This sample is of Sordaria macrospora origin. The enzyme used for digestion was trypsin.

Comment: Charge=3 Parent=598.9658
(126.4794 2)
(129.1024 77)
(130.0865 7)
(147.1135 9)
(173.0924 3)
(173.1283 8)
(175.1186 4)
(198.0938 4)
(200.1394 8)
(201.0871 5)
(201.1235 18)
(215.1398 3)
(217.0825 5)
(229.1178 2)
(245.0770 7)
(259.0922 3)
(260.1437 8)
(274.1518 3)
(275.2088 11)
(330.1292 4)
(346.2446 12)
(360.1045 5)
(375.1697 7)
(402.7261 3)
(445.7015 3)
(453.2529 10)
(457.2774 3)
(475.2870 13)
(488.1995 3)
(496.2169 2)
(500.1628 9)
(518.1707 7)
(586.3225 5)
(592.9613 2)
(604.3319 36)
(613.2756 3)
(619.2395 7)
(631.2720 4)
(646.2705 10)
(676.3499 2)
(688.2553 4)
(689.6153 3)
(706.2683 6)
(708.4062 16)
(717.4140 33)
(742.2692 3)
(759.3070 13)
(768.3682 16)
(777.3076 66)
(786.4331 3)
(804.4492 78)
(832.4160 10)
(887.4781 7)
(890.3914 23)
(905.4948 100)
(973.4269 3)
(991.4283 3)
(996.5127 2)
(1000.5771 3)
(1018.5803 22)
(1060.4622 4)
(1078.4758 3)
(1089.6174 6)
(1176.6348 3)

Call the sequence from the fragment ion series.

The precursor sits at m/z 598.9658 with charge 3+, so the neutral mass is 1793.876 Da.

Beginning at water plus a proton (19.018), read the y ions from the C-terminus:
y1 147.1135: +128.0957 = K
y2 275.2088: +128.0953 = K
y3 346.2446: +71.0358 = A
y4 475.2870: +129.0424 = E
y5 604.3319: +129.0449 = E
y6 717.4140: +113.0821 = L/I
y7 804.4492: +87.0352 = S
y8 905.4948: +101.0456 = T
y9 1018.5803: +113.0855 = L/I
y10 1089.6174: +71.0371 = A
y11 1176.6348: +87.0174 = S
Interval from the last y ion to the full peptide (MH+): 618.25 = a gap that this step does not resolve

The b series is read from the N-terminus and starts from a proton (1.007):
b2 260.1437: +259.1364 = a gap consistent with K + M
b3 375.1697: +115.0260 = D
b5 619.2395: +244.0698 = a gap consistent with D + E, or M(+15.99) + P
b6 706.2683: +87.0288 = S
b7 777.3076: +71.0393 = A
b8 890.3914: +113.0838 = L/I
b9 991.4283: +101.0369 = T
b10 1078.4758: +87.0475 = S

From these steps alone: [gap 259.1364]D[gap 244.0698]SALTSLEEAKK. Any L could be I.

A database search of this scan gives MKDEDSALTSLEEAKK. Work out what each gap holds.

259.1364: MK, 259.135 by calculation
244.0698: ED, 244.070 by calculation
Whole peptide: calculated 1793.872 Da, measured 1793.876.

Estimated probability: 0.99
Fragment matches:
mz,ion
129.1024,y1-H2O
130.0865,y1-NH3
147.1135,y1
173.0924,internal EA-CO
173.1283,internal SL-CO
200.1394,internal AK
201.0871,internal EA
201.1235,internal SL
215.1398,internal LT
217.0825,internal DE-CO
245.0770,internal DE
259.0922,internal EE
260.1437,b2
275.2088,y2
330.1292,internal EEA
346.2446,y3
360.1045,internal DED
375.1697,b3
402.7261,y7++
445.7015,b8++
453.2529,y8++
457.2774,y4-H2O
475.2870,y4
488.1995,internal KDED
496.2169,b9++
586.3225,y5-H2O
592.9613,prec-H2O+++
604.3319,y5
619.2395,b5
688.2553,b6-H2O
706.2683,b6
717.4140,y6
759.3070,b7-H2O
768.3682,y14++
777.3076,b7
786.4331,y7-H2O
804.4492,y7
832.4160,y15++
887.4781,y8-H2O
890.3914,b8
905.4948,y8
973.4269,b9-H2O
991.4283,b9
1000.5771,y9-H2O
1018.5803,y9
1060.4622,b10-H2O
1078.4758,b10
1089.6174,y10
1176.6348,y11